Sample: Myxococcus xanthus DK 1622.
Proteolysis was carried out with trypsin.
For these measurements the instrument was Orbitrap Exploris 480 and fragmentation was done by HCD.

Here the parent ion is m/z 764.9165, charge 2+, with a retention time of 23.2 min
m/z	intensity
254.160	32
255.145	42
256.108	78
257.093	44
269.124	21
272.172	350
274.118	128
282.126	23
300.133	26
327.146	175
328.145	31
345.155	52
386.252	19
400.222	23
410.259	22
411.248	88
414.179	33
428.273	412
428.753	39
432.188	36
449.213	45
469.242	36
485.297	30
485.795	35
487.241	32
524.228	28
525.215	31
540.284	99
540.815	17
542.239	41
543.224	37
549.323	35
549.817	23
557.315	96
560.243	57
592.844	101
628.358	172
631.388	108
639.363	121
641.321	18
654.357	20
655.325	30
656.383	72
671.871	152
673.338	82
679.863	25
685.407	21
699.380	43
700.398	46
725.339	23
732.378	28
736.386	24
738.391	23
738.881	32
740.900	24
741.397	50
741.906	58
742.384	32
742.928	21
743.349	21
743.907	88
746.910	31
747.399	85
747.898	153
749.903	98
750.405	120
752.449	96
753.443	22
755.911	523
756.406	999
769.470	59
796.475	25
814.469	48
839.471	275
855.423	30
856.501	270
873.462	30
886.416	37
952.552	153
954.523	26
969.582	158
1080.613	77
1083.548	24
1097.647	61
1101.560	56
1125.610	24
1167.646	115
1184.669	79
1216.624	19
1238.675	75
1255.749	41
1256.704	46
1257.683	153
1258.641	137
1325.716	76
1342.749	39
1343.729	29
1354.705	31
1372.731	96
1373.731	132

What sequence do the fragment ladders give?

Precursor m/z = 764.9165, charge = 2+, neutral mass = 1527.818 Da.

With water plus a proton (19.018) as the starting point, the y ladder from the C-terminus reads:
y2 272.172: +253.154 = a gap, perhaps P + R
y3 428.273: +156.101 = R
y4 557.315: +129.042 = E
y5 656.383: +99.068 = V
y6 769.470: +113.087 = L/I
y7 856.501: +87.031 = S
y8 969.582: +113.081 = L/I
y9 1097.647: +128.065 = Q
y10 1184.669: +87.022 = S
y12 1342.749: +158.080 = a gap, perhaps A + S, or G + T
Taking the last y ion from MH+ leaves 186.08 = W

b ions, from the N-terminus, starting at a proton (1.007):
b2 274.118: +273.111 = a gap, perhaps C(+57.02) + L/I, or S + W
b3 345.155: +71.037 = A
b4 432.188: +87.033 = S
b5 560.243: +128.055 = Q
b6 673.338: +113.095 = L/I
b8 873.462: +200.124 = a gap, perhaps L/I + S, or T + V
b10 1101.560: +228.098 = a gap, perhaps D + L/I, or E + V, or M + P, or N + N
b12 1354.705: +253.145 = a gap, perhaps P + R
Final b -> MH+ less water: 156.11 = R

Between the cleavages of b 274.118 and y 1342.749, by the precursor mass: 87.03 = S
Between the cleavages of b 1354.705 and y 272.172, by the precursor mass: 97.04 = P

The matched peptide reads WSASQLSLVERPR and has a calculated mass of 1527.816 Da. Telling L from I takes more than these masses.

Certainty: 99%
Assignments: 272.17 is y2 +PR, 428.27 is y3 +R, 557.32 is y4 +E, 656.38 is y5 +V, 769.47 is y6 +L, 856.50 is y7 +S, 428.75 is y7^2, 969.58 is y8 +L, 485.30 is y8^2, 1097.65 is y9 +Q, 549.32 is y9^2, 1184.67 is y10 +S, 592.84 is y10^2, 628.36 is y11^2 +A, 1342.75 is y12 +S, 671.87 is y12^2, 274.12 is b2 +WS, 345.16 is b3 +A, 432.19 is b4 +S, 560.24 is b5 +Q, 673.34 is b6 +L, 873.46 is b8 +SL, 1101.56 is b10 +VE, 1354.71 is b12 +RP, 254.16 is y2-H2O, 255.15 is y2-NH3, 410.26 is y3-H2O, 411.25 is y3-NH3, 540.28 is y4-NH3, 639.36 is y5-NH3, 752.45 is y6-NH3, 839.47 is y7-NH3, 952.55 is y8-NH3, 1080.61 is y9-NH3, 540.82 is y9-NH3^2, 1167.65 is y10-NH3, 1238.68 is y11-NH3, 1325.72 is y12-NH3, 256.11 is b2-H2O, 327.15 is b3-H2O, 414.18 is b4-H2O, 542.24 is b5-H2O, 543.22 is b5-NH3, 655.33 is b6-H2O, 743.35 is b7-NH3, 855.42 is b8-H2O, 1083.55 is b10-H2O, 755.91 is parent-H2O^2, 756.41 is parent-NH3^2, 400.22 is ASQL internal, 485.80 is y8^2 M+1